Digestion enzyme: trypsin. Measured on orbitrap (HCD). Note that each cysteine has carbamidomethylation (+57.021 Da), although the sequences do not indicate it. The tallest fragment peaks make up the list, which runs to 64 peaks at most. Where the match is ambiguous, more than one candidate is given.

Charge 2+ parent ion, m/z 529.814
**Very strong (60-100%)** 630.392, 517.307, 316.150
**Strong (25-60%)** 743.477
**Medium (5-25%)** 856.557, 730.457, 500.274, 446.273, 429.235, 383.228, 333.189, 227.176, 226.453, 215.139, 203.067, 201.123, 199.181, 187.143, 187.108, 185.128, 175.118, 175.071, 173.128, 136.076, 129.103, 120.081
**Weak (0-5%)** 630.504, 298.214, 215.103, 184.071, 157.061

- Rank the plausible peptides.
  SDLLIALGTR, probability 99%

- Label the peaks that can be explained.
  175.071  a(2)
175.118  y(1)
185.128  int. IA
199.181  int. LL-CO
203.067  b(2)
227.176  int. LL
298.214  int. LIA
316.150  b(3)
333.189  y(3)
429.235  b(4)
446.273  y(4)
517.307  y(5)
630.392  y(6)
743.477  y(7)
856.557  y(8)

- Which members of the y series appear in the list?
  y1, y3, y4, y5, y6, y7 and y8.

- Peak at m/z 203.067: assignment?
  That peak, m/z 203.067, is b(2): the first 2 residues (SD), charge 1+.